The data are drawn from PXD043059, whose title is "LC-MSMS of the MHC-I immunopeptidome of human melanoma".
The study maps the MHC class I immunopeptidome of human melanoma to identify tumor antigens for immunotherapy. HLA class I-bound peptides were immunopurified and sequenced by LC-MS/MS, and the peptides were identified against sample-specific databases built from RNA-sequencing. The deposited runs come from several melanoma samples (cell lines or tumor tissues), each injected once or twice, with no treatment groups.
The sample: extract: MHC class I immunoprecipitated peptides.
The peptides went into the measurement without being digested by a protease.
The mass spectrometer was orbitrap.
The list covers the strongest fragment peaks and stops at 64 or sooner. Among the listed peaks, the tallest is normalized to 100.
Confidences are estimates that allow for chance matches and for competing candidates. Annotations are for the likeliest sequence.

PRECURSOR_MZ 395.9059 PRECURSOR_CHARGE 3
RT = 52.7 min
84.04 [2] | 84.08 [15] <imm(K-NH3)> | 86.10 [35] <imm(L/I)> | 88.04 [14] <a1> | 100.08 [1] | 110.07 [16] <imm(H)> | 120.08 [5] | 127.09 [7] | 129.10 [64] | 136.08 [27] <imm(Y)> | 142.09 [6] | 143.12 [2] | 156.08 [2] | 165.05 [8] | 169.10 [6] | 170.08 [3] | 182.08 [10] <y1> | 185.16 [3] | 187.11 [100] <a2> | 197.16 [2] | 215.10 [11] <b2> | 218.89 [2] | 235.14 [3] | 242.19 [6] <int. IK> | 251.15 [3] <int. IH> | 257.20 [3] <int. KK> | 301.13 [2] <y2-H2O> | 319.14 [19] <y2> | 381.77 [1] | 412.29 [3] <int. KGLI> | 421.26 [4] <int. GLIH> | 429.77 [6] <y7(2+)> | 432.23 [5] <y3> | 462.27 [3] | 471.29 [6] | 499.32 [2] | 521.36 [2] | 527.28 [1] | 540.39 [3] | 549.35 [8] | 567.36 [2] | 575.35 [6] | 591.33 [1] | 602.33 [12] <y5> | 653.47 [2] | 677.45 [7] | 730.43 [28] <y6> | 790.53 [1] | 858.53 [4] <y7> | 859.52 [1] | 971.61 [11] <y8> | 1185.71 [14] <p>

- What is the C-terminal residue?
  Tyrosine, written Y.

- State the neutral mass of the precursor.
  1184.696 Da, where the mass equals 3 times (m/z − 1.00728).

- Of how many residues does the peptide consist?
  Number of residues: 10.

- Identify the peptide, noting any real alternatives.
    DVIKKGLIHY (very strong, 99%)

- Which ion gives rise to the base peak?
  You are looking at a2 at m/z 187.11, which corresponds to the first 2 residues (DV), charge 1+, minus CO.

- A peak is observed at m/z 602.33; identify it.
  m/z 602.33 is identified as y5, representing the last 5 residues (GLIHY), charge 1+.

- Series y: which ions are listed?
  y1, y2, y3, y5, y6, y7 and y8.